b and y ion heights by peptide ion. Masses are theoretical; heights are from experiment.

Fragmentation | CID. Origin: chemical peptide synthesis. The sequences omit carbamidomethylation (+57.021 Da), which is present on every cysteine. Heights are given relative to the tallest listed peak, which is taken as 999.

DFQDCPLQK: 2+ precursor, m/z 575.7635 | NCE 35
263.10 160 b2+
275.17 70 y2+
388.26 20 y3+
391.16 160 b3+
444.72 999 y7++
485.31 659 y4+
506.19 240 b4+
518.25 70 y8++
645.34 390 y5+
666.22 330 b5+
760.37 889 y6+
876.36 120 b7+
888.42 400 y7+
1004.41 470 b8+

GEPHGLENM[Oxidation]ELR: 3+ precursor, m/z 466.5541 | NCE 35
175.12 20 y1+
187.07 120 b2+
282.64 50 y4++
288.20 90 y2+
296.15 10 b6++
339.67 90 y5++
360.67 20 b7++
404.19 20 y6++
417.25 190 y3+
421.18 30 b4+
460.73 140 y7++
489.24 30 y8++
491.21 80 b9++
555.73 60 b10++
557.77 20 y9++
564.28 70 y4+
591.29 40 b6+
606.30 999 y10++
612.27 30 b11++
678.32 50 y5+
720.33 60 b7+
834.37 10 b8+

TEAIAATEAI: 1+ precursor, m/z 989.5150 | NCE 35
415.22 10 b4+
486.26 40 b5+
557.29 60 b6+
575.30 40 y6+
658.34 70 b7+
688.39 60 y7+
759.42 100 y8+
787.38 410 b8+
858.42 999 b9+

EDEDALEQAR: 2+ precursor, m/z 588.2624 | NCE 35
175.12 50 y1+
245.08 50 b2+
246.16 140 y2+
374.21 370 y3+
401.71 20 y7++
466.23 140 y8++
489.15 50 b4+
503.26 999 y4+
523.74 110 y9++
560.18 110 b5+
616.34 430 y5+
673.27 120 b6+
687.38 160 y6+
802.41 190 y7+
930.37 60 b8+
931.45 110 y8+
1001.41 60 b9+
1046.47 40 y9+

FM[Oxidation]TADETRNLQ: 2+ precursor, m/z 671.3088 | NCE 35
260.16 78 y2+
295.11 234 b2+
374.20 47 y3+
396.16 109 b3+
467.20 94 b4+
484.71 31 b8++
524.26 78 y9++
530.30 187 y4+
541.73 140 b9++
582.22 172 b5+
597.77 172 y10++
598.27 968 b10++
631.35 390 y5+
711.27 62 b6+
760.39 250 y6+
812.31 31 b7+
875.42 515 y7+
946.46 281 y8+
968.41 203 b8+
1047.51 874 y9+
1082.46 125 b9+
1194.54 94 y10+
1195.54 999 b10+

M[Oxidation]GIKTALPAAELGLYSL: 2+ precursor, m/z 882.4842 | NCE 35
318.15 40 b3+
382.20 90 y3+
414.74 150 b8++
450.25 20 b9++
485.77 20 b10++
495.28 20 y4+
547.29 30 b5+
550.29 130 b11++
552.30 60 y5+
606.84 130 b12++
618.33 120 b6+
635.35 909 b13++
665.39 180 y6+
691.89 709 b14++
723.91 20 y14++
731.41 999 b7+
773.42 699 b15++
780.46 50 y15++
794.43 200 y7+
808.97 70 y16++
816.94 350 b16++
828.46 40 b8+
865.47 180 y8+
899.50 50 b9+
970.54 150 b10+
1033.56 919 y10+
1099.58 220 b11+
1146.64 90 y11+
1212.67 240 b12+
1217.68 30 y12+
1269.69 100 b13+
1318.73 50 y13+
1382.77 240 b14+
1446.82 40 y14+

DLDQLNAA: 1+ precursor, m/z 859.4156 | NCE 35
388.22 20 y4+
472.20 40 b4+
516.28 10 y5+
585.29 190 b5+
631.30 30 y6+
699.33 220 b6+
744.39 20 y7+
770.37 999 b7+

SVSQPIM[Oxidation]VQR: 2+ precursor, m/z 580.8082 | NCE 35
175.12 20 y1+
187.11 80 b2+
274.14 30 b3+
303.18 40 y2+
380.21 130 y6++
402.25 150 y3+
444.24 60 y7++
487.76 609 y8++
537.29 20 y9++
549.28 100 y4+
612.34 20 b6+
662.37 20 y5+
759.37 999 b7+
858.44 10 b8+
887.48 30 y7+
974.51 100 y8+
986.50 30 b9+

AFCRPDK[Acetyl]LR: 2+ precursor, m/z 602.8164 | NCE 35
175.12 40 y1+
219.11 20 b2+
287.17 10 y4++
288.20 40 y2+
316.65 60 b5++
335.70 20 y5++
374.17 30 b6++
379.14 50 b3+
413.75 110 y6++
458.31 969 y3+
459.22 180 b7++
493.76 100 y7++
515.76 50 b8++
535.24 220 b4+
567.30 80 y8++
573.34 80 y4+
632.30 20 b5+
670.39 599 y5+
747.32 999 b6+
917.43 130 b7+
986.52 10 y7+
1030.51 250 b8+

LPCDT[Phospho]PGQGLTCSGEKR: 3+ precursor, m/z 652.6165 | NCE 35
211.14 64 b2+
245.14 64 y4++
303.21 258 y2+
368.67 32 y6++
371.17 129 b3+
419.20 193 y7++
432.26 64 y3+
486.20 258 b4+
489.28 161 y4+
504.25 419 y9++
568.28 161 y10++
576.31 354 y5+
596.79 161 y11++
645.32 999 y12++
667.22 97 b5+
735.82 64 y13++
736.34 387 y6+
764.27 64 b6+
793.34 290 y14++
821.29 97 b7+
837.39 387 y7+
873.35 516 y15++
891.37 97 b16++
921.88 161 y16++
949.35 97 b8+
950.47 64 y8+
1006.37 97 b9+
1007.49 129 y9+
1119.45 64 b10+

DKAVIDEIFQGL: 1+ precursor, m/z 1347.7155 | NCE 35
414.23 10 b4+
464.25 20 y4+
527.32 90 b5+
577.33 10 y5+
642.35 170 b6+
706.38 20 y6+
771.39 180 b7+
821.40 20 y7+
884.47 609 b8+
934.49 40 y8+
1031.54 490 b9+
1033.56 20 y9+
1104.59 20 y10+
1159.60 999 b10+
1216.62 350 b11+
1232.69 270 y11+